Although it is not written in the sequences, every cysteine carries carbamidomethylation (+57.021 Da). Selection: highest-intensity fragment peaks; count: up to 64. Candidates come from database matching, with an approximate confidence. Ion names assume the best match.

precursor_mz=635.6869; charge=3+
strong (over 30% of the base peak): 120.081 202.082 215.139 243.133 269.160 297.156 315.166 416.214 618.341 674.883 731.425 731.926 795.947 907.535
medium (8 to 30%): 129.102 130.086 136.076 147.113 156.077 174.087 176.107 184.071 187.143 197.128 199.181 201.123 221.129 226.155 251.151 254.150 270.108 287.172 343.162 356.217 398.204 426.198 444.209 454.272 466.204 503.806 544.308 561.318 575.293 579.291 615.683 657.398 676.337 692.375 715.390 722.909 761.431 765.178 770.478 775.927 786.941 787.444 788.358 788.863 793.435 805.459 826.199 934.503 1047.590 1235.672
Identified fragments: 129.10 y_1-H2O, 130.09 y_1-NH3, 147.11 y_1, 174.09 a_2, 184.07 b_2-H2O, 187.14 internal TI-CO, 197.13 internal TI-H2O, 202.08 b_2, 215.14 internal TI, 226.16 internal KP, 243.13 internal IE, 251.15 internal HI, 270.11 internal PGD, 287.17 a_3, 297.16 b_3-H2O, 315.17 b_3, 343.16 internal IND, 356.22 internal IEI, 398.20 y_4-H2O, 416.21 y_4, 426.20 b_4-H2O, 444.21 b_4, 454.27 y_8++, 466.20 internal NDVH, 503.81 y_9++, 544.31 y_5, 561.32 y_10++, 618.34 y_11++, 657.40 y_6, 674.88 y_12++, 722.91 y_13-NH3++, 731.43 y_13++, 731.93 y_13++ 13C, 770.48 y_7, 786.94 y_14-H2O++, 787.44 y_14-H2O++ 13C, 795.95 y_14++, 907.54 y_8, 1235.67 y_11
Sequence: (+43.01)-GTIEIINDVHILKPGDK [60%]
Neutral mass: 1904.039 Da

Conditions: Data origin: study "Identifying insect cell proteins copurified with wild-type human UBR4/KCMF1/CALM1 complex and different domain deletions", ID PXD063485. The sample was taken from Trichoplusia ni. Experimental condition: strain: High Five cells; material: purified recombinant human UBR4/KCMF1/CALM1 complex with copurified insect proteins; extract: HisTrap affinity and size-exclusion purification. The protein sample was treated with trypsin for digestion. Instrument: Orbitrap Exploris 480 (fragmentation by HCD).